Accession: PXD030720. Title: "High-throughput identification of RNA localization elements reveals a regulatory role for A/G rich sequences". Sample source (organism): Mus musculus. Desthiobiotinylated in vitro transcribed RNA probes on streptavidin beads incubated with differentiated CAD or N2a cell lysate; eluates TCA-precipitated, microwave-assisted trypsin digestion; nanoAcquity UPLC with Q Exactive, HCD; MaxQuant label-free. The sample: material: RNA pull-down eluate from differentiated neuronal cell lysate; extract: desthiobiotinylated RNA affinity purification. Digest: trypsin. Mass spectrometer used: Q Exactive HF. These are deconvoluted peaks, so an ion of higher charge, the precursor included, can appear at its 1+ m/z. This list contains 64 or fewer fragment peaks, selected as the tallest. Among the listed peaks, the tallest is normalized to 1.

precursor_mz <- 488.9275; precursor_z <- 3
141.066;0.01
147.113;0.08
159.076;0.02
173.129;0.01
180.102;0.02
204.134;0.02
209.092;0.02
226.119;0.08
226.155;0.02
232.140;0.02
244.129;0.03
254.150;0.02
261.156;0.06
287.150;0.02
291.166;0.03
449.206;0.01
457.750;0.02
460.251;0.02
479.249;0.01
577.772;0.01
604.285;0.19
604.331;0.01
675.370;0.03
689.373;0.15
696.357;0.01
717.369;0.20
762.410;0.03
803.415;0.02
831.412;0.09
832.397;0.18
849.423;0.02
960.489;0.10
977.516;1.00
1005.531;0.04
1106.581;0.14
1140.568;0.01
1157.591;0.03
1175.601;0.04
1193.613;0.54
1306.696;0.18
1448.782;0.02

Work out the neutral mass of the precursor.
Applying (m/z − 1.00728) × 3 yields 1463.761 Da.

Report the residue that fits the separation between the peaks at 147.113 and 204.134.
Peak-to-peak difference 57.021; matches glycine (G), residue mass 57.021.

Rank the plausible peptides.
GTISTSSRPVSTSGK, probability 99%

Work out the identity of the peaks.
141.066 = b2-18, 147.113 = y1, 159.076 = b2, 204.134 = y2, 254.150 = b3-18, 291.166 = y3, 479.249 = y5, 675.370 = y7, 1005.531 = y10, 1106.581 = y11, 1175.601 = y12-18, 1193.613 = y12, 1306.696 = y13